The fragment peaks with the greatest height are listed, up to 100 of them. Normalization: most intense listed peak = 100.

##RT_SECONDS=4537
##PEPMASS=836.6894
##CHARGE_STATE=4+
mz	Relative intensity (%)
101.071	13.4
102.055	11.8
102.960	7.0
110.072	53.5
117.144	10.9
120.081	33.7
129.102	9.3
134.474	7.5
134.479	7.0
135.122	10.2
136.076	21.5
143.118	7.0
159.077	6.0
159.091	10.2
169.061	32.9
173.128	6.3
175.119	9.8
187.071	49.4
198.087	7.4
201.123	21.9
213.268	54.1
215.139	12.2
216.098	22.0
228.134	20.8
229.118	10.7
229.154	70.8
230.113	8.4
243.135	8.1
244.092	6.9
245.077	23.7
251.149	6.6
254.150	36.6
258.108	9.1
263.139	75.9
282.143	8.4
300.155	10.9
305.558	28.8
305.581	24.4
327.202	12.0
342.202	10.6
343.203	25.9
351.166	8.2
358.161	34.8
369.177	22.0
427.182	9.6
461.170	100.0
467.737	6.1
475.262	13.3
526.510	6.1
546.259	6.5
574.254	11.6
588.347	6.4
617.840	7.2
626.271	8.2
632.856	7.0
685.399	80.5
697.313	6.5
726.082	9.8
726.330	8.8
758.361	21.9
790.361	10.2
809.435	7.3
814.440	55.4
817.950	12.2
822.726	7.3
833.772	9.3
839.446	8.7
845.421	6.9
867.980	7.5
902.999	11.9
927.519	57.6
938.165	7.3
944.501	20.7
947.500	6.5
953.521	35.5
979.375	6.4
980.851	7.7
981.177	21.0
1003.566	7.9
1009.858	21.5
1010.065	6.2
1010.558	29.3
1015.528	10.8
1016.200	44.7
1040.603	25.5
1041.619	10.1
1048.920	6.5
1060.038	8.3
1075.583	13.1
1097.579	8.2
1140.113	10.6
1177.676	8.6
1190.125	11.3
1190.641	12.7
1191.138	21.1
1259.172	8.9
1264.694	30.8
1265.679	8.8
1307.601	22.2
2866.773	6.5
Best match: EGISQEALHTQMLTAVQEISHLIEPLASAAR
Confidence: 99%
Other contenders: none
Mods: none; Precursor error: +1.3 ppm; Share of listed intensity explained: 40%; Cleavages seen: 19 of 30; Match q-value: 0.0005; Protein match: Talin-1 (Tln1, P26039); Residues: 1691-1721; Precursor neutral mass: 3342.728 Da; Residues the ladder does not order: E1-G2, S4-L8, H9-Q11, A15-V16, Q17-I19
Fragment assignments:
101.071: imm. Q
102.055: a1
110.072: imm. H
159.077: a2
169.061: b2-H2O
175.119: y1
187.071: b2
230.113: int(ASA)
282.143: b3-H2O
300.155: b3
343.203: y7^2+
369.177: b4-H2O
475.262: y5
588.347: y6
626.271: b6-H2O
632.856: y12^2+
685.399: y7
697.313: b7-H2O
809.435: y15-NH3^2+
814.440: y8
817.950: y15^2+
839.446: y23^3+
902.999: y17^2+
927.519: y9
953.521: y18^2+
980.851: b27^3+
981.177: b27^3+ isotope
1009.858: b28^3+
1010.065: y19^2+
1015.528: y28^3+
1040.603: y10
1075.583: y20^2+
1177.676: y11
1264.694: y12
1307.601: b12-H2O

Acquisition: Source organism: Mus musculus. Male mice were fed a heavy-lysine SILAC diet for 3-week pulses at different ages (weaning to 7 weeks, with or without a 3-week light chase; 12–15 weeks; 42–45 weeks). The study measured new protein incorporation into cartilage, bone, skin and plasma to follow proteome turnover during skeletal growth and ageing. The sample: treatment: pulsed SILAC heavy lysine diet. The enzyme used for digestion was trypsin. Note that fragmentation was by HCD.